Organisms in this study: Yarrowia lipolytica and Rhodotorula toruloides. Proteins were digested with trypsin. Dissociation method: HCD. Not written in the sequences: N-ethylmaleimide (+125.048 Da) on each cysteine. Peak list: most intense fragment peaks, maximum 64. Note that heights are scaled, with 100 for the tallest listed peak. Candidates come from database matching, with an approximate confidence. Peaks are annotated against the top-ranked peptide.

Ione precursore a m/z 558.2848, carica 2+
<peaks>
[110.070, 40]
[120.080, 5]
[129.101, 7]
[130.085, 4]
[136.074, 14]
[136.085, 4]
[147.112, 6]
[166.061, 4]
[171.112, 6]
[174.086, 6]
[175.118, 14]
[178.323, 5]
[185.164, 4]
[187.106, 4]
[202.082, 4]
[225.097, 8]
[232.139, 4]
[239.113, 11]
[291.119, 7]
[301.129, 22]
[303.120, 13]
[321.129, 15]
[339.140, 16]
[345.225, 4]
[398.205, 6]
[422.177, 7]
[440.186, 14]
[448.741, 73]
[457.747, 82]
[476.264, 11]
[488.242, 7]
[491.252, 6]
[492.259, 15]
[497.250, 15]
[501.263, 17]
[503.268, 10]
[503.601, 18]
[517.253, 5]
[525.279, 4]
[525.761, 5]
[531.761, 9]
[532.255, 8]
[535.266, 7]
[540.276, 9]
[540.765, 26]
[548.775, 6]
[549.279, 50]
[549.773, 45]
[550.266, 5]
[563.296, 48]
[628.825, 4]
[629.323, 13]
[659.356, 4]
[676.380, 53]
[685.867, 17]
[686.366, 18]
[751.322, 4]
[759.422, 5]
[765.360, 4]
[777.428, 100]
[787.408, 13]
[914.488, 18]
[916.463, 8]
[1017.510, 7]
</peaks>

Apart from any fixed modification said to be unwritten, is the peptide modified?
No modification to report.

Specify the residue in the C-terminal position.
Arginine, symbol R.

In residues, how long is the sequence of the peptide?
10 residues.

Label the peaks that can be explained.
- 175.118: y1 +R
- 232.139: y2 +G
- 345.225: y3 +L
- 476.264: y4 +M
- 563.296: y5 +S
- 676.380: y6 +I
- 777.428: y7 +T
- 914.488: y8 +H
- 457.747: y8++
- 501.263: y9++ +S
- 202.082: b2 +NS
- 339.140: b3 +H
- 440.186: b4 +T
- 659.356: y6-NH3
- 759.422: y7-H2O
- 448.741: y8-H2O++
- 492.259: y9-H2O++
- 321.129: b3-H2O
- 422.177: b4-H2O
- 535.266: b5-H2O
- 174.086: a2
- 549.279: prec-H2O++
- 549.773: prec-NH3++
- 171.112: internal-LG
- 225.097: internal-SH
- 239.113: internal-HT
- 110.070: immonium H

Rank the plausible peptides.
1. NSHTISMLGR 99%

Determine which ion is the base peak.
The m/z 777.428 peak is y7, meaning the last 7 residues (TISMLGR), charge 1+.

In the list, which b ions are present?
b2, b3 and b4.

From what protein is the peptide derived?
RHTO0S12e00694g1_1 (RHTO0S_12e00694g, A0A061B877, Rhodotorula toruloides), residues 625 to 634 (not unique: other genes encoding it, 2).